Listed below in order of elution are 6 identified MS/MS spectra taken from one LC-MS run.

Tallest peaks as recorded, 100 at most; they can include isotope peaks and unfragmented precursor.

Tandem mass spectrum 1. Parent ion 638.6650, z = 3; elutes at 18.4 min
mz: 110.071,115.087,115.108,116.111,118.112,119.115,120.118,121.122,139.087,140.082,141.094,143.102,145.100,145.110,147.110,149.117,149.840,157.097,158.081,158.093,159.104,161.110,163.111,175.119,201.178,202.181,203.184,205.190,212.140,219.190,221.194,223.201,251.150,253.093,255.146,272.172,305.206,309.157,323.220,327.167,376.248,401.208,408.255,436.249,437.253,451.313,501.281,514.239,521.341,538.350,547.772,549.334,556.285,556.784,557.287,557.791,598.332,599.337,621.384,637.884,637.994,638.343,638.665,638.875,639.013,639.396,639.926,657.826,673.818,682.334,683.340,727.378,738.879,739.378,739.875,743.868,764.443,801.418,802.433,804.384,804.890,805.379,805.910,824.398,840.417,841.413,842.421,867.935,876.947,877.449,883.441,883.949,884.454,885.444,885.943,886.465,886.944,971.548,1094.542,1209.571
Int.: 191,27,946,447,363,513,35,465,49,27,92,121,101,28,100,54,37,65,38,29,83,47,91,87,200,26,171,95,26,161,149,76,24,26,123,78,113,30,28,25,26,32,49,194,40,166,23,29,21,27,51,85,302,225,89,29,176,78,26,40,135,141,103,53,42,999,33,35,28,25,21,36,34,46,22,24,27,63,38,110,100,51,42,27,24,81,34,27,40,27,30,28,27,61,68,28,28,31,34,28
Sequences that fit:
- [+304.2054]-MLHDNRNEPTQPR as its M+2 isotope [very high, 99%]
Modified residues: an iTRAQ 8-plex tag on the N-terminus
Chemical formula: C72[13C]7H130N27[15N]O25S
Calculated monoisotopic mass: 1910.9688 Da
Explained intensity: 54%
Measured neutral mass: 1912.973 Da (M+2 peak)
Order taken from the database: H3-D4, N5-R6, T10-Q11
Labelled peaks: 115.108 (reporter ion), 119.115 (reporter ion), 121.122 (reporter ion), 116.111 (reporter ion), 118.112 (reporter ion), 556.285 (y9²⁺), 556.784 (y9²⁺ M+1), 436.249 (b1), 110.071 (H immonium), 598.332 (y5), 637.994 (precursor³⁺), 255.146 (y2-NH3), 557.287 (y9²⁺ M+2), 175.119 (y1), 549.334 (b2), 841.413 (y7), 272.172 (y2), 599.337 (y5 M+1), 801.418 (b4), 547.772 (y9-NH3²⁺), 408.255 (a1), 739.378 (y12²⁺ M+1), 437.253 (b1 M+1), 727.378 (y6), 657.826 (b8²⁺), 120.118 (reporter ion), 842.421 (y7 M+1), 738.879 (y12²⁺), 1094.542 (y9-NH3), 401.208 (b4²⁺), 309.157 (int PTQ-H2O), 158.093 (y1-NH3), 557.791 (y9²⁺ M+3), 514.239 (int NRNE), 1209.571 (y10-NH3), 673.818 (y11-NH3²⁺), 824.398 (y7-NH3), 327.167 (int PTQ), 682.334 (y11²⁺), 501.281 (y4), 739.875 (y12²⁺ M+2), 521.341 (a2)

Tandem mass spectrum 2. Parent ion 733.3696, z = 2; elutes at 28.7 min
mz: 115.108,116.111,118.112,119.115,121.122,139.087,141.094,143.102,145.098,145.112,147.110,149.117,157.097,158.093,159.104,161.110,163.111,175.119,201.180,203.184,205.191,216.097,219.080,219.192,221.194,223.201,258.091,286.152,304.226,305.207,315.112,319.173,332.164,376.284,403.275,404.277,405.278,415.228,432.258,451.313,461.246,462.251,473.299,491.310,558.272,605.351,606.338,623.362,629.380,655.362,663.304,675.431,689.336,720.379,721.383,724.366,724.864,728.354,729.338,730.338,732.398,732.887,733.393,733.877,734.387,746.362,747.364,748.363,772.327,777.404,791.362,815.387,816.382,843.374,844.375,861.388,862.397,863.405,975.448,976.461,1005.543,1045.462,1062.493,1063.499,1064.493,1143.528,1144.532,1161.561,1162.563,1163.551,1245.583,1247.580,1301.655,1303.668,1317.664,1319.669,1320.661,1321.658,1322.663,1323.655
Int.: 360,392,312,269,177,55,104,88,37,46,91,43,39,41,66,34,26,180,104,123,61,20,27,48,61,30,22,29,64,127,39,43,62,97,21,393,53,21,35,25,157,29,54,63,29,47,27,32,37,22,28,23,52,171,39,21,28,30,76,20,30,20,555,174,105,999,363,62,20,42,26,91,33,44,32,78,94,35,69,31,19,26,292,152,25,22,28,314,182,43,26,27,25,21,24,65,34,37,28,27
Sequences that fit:
- [+304.2054]-VSNN[+0.9840]GPC[+57.0215]LGSR [very high, 99%]
Modified residues: an iTRAQ 8-plex tag on the N-terminus, deamidation on N4 and carbamidomethylation on C7
Chemical formula: C52[13C]7H100N19[15N]O21S
Calculated monoisotopic mass: 1464.7298 Da
Precursor error: -3.5 ppm
Explained intensity: 52%
Measured neutral mass: 1464.725 Da
Order taken from the database: P6-C7, G9-S10
Labelled peaks: 746.362 (y7), 404.277 (b1), 116.111 (reporter ion), 747.364 (y7 M+1), 115.108 (reporter ion), 118.112 (reporter ion), 119.115 (reporter ion), 175.119 (y1), 121.122 (reporter ion), 720.379 (b4), 376.284 (a1), 861.388 (y8), 729.338 (y7-NH3), 975.448 (y9), 491.310 (b2), 748.363 (y7 M+2), 473.299 (b2-H2O), 405.278 (b1 M+1), 689.336 (y6), 605.351 (b3), 843.374 (y8-H2O), 319.173 (y3), 777.404 (b5), 158.093 (y1-NH3), 721.383 (b4 M+1), 315.112 (int GPC[+57.0215]), 432.258 (y4), 844.375 (y8-H2O M+1), 728.354 (y7-H2O), 724.864 (precursor-NH3²⁺), 258.091 (int PC[+57.0215]), 724.366 (precursor-H2O²⁺), 415.228 (y4-NH3), 730.338 (y7-NH3 M+1)

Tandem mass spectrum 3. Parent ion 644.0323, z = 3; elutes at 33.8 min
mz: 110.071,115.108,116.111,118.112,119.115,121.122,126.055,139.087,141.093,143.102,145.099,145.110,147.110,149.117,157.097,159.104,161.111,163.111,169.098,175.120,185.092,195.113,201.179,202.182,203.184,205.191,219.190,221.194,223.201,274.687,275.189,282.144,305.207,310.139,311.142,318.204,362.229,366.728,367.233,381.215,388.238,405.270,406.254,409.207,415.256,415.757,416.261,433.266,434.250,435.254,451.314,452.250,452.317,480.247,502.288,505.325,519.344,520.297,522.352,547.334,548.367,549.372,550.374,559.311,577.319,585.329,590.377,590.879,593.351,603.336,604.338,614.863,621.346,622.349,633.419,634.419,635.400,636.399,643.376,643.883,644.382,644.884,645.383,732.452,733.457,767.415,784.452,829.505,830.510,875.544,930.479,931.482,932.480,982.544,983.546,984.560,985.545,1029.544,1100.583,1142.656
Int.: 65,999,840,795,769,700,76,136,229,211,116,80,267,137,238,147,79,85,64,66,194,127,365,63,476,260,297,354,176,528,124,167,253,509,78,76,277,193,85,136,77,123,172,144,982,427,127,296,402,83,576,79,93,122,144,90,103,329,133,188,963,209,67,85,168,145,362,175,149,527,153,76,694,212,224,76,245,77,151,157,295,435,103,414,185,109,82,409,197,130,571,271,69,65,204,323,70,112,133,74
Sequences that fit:
- [+304.2054]-GASTPPDVAPPSPK[+304.2054] as its M+1 isotope [very high, 99%]
Modified residues: an iTRAQ 8-plex tag on the N-terminus and an iTRAQ 8-plex tag on K14
Chemical formula: C72[13C]14H141N21[15N]2O26
Calculated monoisotopic mass: 1928.0829 Da
Explained intensity: 64%
Measured neutral mass: 1929.075 Da (M+1 peak)
Order taken from the database: P5-D7
Labelled peaks: 115.108 (reporter ion), 415.256 (y5²⁺), 548.367 (y2), 116.111 (reporter ion), 118.112 (reporter ion), 119.115 (reporter ion), 121.122 (reporter ion), 621.346 (b4), 451.314 (y1), 930.479 (b7), 274.687 (y2²⁺), 603.336 (b4-H2O), 310.139 (int PPD), 415.757 (y5²⁺ M+1), 732.452 (y4), 829.505 (y5), 520.297 (b3), 433.266 (b2), 362.229 (b1), 931.482 (b7 M+1), 635.400 (y3), 157.097 (int PS-CO), 622.349 (b4 M+1), 549.372 (y2 M+1), 830.510 (y5 M+1), 185.092 (int PS), 366.728 (y4²⁺), 733.457 (y4 M+1), 406.254 (y5-H2O²⁺), 282.144 (int PPS), 604.338 (b4-H2O M+1), 593.351 (a4), 409.207 (int PPDV), 502.288 (b3-H2O), 1100.583 (b9), 416.261 (y5²⁺ M+2), 195.113 (int PP), 275.189 (y2²⁺ M+1), 405.270 (a2), 1029.544 (b8), 452.317 (y1 M+1), 367.233 (y4²⁺ M+1), 311.142 (int PPD M+1), 636.399 (y3 M+1), 318.204 (y3²⁺), 932.480 (b7 M+2), 550.374 (y2 M+2), 169.098 (int AP)

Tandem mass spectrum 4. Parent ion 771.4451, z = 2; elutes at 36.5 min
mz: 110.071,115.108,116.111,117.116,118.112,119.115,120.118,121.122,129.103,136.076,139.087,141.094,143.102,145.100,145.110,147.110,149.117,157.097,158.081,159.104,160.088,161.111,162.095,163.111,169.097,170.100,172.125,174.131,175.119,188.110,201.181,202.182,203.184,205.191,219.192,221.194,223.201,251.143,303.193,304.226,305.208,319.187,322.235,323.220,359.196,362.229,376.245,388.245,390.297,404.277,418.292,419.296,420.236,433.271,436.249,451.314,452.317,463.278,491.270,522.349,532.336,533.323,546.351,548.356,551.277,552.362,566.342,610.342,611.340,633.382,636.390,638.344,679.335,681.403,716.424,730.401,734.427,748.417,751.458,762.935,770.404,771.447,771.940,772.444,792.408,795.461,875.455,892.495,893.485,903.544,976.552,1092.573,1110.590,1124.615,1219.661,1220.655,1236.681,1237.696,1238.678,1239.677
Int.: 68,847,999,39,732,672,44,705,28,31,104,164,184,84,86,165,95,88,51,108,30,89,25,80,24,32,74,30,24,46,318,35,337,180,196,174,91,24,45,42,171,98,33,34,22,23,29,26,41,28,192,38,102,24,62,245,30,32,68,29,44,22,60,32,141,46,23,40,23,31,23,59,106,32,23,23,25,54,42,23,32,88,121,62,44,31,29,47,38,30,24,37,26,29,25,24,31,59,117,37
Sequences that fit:
- [+304.2054]-DAFPVAGQK[+304.2054] as its M+1 isotope [high, 85%]
Modified residues: an iTRAQ 8-plex tag on the N-terminus and an iTRAQ 8-plex tag on K9
Chemical formula: C56[13C]14H113N17[15N]2O19
Calculated monoisotopic mass: 1539.8871 Da
Explained intensity: 47%
Measured neutral mass: 1540.876 Da (M+1 peak)
Order taken from the database: P4-A6, G7-Q8
Labelled peaks: 116.111 (reporter ion), 115.108 (reporter ion), 118.112 (reporter ion), 121.122 (reporter ion), 119.115 (reporter ion), 451.314 (y1), 305.208 (tag ion), 420.236 (b1), 491.270 (b2), 638.344 (b3), 120.118 (reporter ion), 610.342 (a3), 117.116 (reporter ion), 463.278 (a2), 452.317 (y1 M+1), 903.544 (y6), 611.340 (a3 M+1), 636.390 (y3)

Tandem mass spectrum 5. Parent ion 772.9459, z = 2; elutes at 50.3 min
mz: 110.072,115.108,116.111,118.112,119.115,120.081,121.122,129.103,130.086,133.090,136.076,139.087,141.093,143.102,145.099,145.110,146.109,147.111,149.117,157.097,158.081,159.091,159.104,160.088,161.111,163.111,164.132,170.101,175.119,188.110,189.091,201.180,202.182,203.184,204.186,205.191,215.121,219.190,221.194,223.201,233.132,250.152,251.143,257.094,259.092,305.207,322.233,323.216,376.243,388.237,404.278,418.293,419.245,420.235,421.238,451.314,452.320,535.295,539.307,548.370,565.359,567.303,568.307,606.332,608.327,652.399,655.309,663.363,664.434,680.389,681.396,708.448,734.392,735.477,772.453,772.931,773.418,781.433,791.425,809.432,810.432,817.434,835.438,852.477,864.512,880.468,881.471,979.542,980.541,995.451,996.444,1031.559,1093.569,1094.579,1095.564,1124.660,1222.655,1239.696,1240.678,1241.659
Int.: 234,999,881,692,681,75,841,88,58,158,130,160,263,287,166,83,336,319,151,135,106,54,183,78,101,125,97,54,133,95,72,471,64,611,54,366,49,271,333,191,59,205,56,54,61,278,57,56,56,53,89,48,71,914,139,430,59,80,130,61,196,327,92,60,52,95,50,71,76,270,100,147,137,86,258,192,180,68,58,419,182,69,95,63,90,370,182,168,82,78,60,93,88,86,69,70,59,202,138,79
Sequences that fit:
- [+304.2054]-DFLEAVNK[+304.2054] as its M+1 isotope [very high, 99%]
Modified residues: an iTRAQ 8-plex tag on the N-terminus and an iTRAQ 8-plex tag on K8
Chemical formula: C56[13C]14H114N16[15N]2O20
Calculated monoisotopic mass: 1542.8867 Da
Explained intensity: 50%
Measured neutral mass: 1543.877 Da (M+1 peak)
Order taken from the database: none
Labelled peaks: 115.108 (reporter ion), 420.235 (b1), 116.111 (reporter ion), 121.122 (reporter ion), 118.112 (reporter ion), 119.115 (reporter ion), 451.314 (y1), 809.432 (b4), 880.468 (b5), 567.303 (b2), 680.389 (b3), 772.453 (precursor²⁺), 565.359 (y2), 881.471 (b5 M+1), 810.432 (b4 M+1), 979.542 (b6), 421.238 (b1 M+1), 539.307 (a2), 681.396 (b3 M+1), 652.399 (a3), 568.307 (b2 M+1), 864.512 (y5), 1093.569 (b7), 735.477 (y4), 1094.579 (b7 M+1), 980.541 (b6 M+1), 664.434 (y3), 1124.660 (y7), 781.433 (a4), 852.477 (a5), 452.320 (y1 M+1), 791.425 (b4-H2O)

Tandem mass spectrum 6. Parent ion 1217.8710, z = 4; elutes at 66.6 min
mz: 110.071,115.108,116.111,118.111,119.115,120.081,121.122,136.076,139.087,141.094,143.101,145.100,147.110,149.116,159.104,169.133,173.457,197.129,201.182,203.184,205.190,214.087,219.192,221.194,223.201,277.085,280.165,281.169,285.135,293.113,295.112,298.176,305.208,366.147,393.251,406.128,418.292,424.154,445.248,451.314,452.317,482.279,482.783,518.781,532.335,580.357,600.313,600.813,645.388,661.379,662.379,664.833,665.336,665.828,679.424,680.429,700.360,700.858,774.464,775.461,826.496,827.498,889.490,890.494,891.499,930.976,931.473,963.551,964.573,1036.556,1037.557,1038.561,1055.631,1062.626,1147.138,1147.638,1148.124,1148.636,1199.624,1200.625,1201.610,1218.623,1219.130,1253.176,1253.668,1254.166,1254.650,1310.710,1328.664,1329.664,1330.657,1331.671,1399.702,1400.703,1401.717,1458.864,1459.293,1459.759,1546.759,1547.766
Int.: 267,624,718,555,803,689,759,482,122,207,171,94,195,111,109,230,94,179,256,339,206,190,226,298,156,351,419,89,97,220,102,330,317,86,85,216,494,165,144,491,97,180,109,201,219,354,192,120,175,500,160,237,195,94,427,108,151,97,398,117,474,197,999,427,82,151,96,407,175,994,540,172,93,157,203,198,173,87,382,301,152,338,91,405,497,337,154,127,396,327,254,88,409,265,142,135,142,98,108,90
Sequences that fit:
- [+304.2054]-LNEIDFYEAFM[+15.9949]EEPVTIPDK[+304.2054]PNSEEEIVHFVEK[+304.2054] as its M+2 isotope [high, 85%]
- [+304.2054]-LNEIDFYEAFMEEP[+15.9949]VTIPDK[+304.2054]PNSEEEIVHFVEK[+304.2054] as its M+2 isotope [very low, 15%]
Modified residues: an iTRAQ 8-plex tag on the N-terminus, oxidation on M11, an iTRAQ 8-plex tag on K20 and an iTRAQ 8-plex tag on K33
Chemical formula: C200[13C]21H337N48[15N]3O69S
Calculated monoisotopic mass: 4865.4765 Da
Explained intensity: 74%
Measured neutral mass: 4867.455 Da (M+2 peak)
Order taken from the database: M11-I17, P18-D19, P21-I27
Labelled peaks (first sequence): 889.490 (b5), 1036.556 (b6), 119.115 (reporter ion), 121.122 (reporter ion), 116.111 (reporter ion), 115.108 (reporter ion), 118.111 (reporter ion), 1037.557 (b6 M+1), 661.379 (b3), 1253.668 (y16²⁺ M+1), 418.292 (b1), 451.314 (y1), 136.076 (Y immonium), 826.496 (y4), 890.494 (b5 M+1), 679.424 (y3), 280.165 (int PVT-H2O), 1399.702 (b9), 963.551 (y5), 1253.176 (y16²⁺), 774.464 (b4), 1328.664 (b8), 1199.624 (b7), 580.357 (y2), 277.085 (int M[+15.9949]E), 1254.166 (y16²⁺ M+2), 298.176 (int PVT), 1329.664 (b8 M+1), 1200.625 (b7 M+1), 110.071 (H immonium), 1400.703 (b9 M+1), 1330.657 (b8 M+2), 169.133 (int PV-CO), 293.113 (int YE), 532.335 (b2), 406.128 (int M[+15.9949]EE), 1147.138 (y14²⁺), 1147.638 (y14²⁺ M+1), 827.498 (y4 M+1), 482.279 (y5²⁺), 197.129 (int PV), 645.388 (int PDK[+304.2054]), 1038.561 (b6 M+2), 424.154 (int FM[+15.9949]E), 662.379 (b3 M+1), 1062.626 (y6), 930.976 (y13²⁺), 1401.717 (b9 M+2), 775.461 (b4 M+1), 482.783 (y5²⁺ M+1), 680.429 (y3 M+1), 1546.759 (b10), 295.112 (int FM[+15.9949]), 285.135 (int HF), 452.317 (y1 M+1), 931.473 (y13²⁺ M+1), 1547.766 (b10 M+1), 281.169 (int PVT-H2O M+1), 1331.671 (b8 M+3), 366.147 (int AFM[+15.9949]), 891.499 (b5 M+2)

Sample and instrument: Sampled organism(s): Sus scrofa domesticus. Cleavage enzyme: trypsin. Tandem mass spectra were obtained on Orbitrap Fusion by means of HCD fragmentation.